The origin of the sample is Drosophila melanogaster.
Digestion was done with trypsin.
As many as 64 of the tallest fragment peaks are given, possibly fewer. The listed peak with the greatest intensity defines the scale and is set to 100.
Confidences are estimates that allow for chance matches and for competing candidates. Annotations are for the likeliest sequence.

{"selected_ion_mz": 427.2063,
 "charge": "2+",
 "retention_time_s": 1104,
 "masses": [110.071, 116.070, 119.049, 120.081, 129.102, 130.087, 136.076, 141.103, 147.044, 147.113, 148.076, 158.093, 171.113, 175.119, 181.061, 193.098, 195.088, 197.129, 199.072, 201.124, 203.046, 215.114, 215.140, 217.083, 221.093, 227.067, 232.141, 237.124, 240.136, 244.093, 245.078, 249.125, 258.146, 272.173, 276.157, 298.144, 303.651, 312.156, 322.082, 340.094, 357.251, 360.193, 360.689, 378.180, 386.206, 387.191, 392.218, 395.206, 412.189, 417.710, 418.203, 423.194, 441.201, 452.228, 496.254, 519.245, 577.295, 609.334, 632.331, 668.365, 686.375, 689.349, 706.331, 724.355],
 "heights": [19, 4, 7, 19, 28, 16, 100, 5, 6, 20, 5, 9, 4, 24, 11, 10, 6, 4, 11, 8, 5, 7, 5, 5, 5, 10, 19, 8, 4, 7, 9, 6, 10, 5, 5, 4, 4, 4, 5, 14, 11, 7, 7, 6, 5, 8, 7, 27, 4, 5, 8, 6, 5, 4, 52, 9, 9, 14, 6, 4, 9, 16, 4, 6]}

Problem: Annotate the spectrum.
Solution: {"y_1 +R": 175.12, "y_2 +G": 232.14, "y_3 +Y": 395.21, "y_4 +T": 496.25, "y_5 +I": 609.33, "b_2 +ED": 245.08, "y_1-17": 158.09, "y_2-17": 215.11, "y_3-17": 378.18, "b_2-18": 227.07, "b_4-18": 441.20, "a_2": 217.08, "p-18^2+": 418.20, "internal YG-28": 193.10, "internal IT-18": 197.13, "internal IT": 215.14, "internal YG": 221.09, "imm. Y": 136.08}

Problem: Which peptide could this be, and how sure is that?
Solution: EDITYGR
ID confidence: confident, 99%
Alternatives: none

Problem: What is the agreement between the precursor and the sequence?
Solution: The computed m/z is 427.2061; the error is therefore +0.4 ppm.